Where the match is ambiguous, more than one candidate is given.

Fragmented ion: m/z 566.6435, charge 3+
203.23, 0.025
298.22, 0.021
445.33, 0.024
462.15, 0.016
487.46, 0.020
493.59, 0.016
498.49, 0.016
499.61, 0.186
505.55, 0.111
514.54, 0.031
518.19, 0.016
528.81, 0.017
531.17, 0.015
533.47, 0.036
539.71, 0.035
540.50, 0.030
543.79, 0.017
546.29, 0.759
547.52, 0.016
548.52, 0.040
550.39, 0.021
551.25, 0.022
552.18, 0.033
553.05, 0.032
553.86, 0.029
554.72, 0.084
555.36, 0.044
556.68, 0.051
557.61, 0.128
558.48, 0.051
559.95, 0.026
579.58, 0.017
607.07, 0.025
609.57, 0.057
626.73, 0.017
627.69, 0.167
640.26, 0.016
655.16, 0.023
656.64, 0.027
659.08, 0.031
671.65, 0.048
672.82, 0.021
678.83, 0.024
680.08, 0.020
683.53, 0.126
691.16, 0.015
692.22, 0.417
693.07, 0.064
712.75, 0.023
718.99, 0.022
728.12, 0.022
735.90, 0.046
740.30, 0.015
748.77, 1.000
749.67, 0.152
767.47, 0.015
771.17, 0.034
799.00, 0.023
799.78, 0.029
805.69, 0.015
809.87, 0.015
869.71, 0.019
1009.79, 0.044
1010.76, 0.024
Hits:
1. TTIEMIPSLEHLVSK [99%]
Modified residues: none
Formula: C75H128N18O24S
Monoisotopic mass: 1696.9070 Da
Precursor error: +1.0 ppm
Explained intensity: 46%
Bond coverage: 6 of 14
From protein: Glycosyltransferase (SELMODRAFT_128107, D8SYJ8)
Residues: 95-109
Observed mass: 1696.909 Da
Stretches of unproven order: M5-I6, P7-L12, V13-K15
Assigned peaks:
ion	m/z
b_2	203.23
b_3-18	298.22
b_4	445.33
y_13(3+)	499.61
y_9(2+)	505.55
y_11(2+)	627.69
b_12(2+)	683.53
y_12(2+)	692.22
y_13(2+)	748.77
y_14(2+)	799.00

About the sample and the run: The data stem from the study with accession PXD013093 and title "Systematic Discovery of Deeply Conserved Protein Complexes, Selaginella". Species: Selaginella moellendorffii. Sample conditions: run type: fraction series; material: green tissue; extract: native protein extract, size exclusion chromatography; fraction: SEC fraction 26. Enzyme used for proteolysis: trypsin. Mass spectrometer used: Orbitrap Fusion Lumos. Low-resolution MS/MS; allow 0.5 m/z on fragment masses.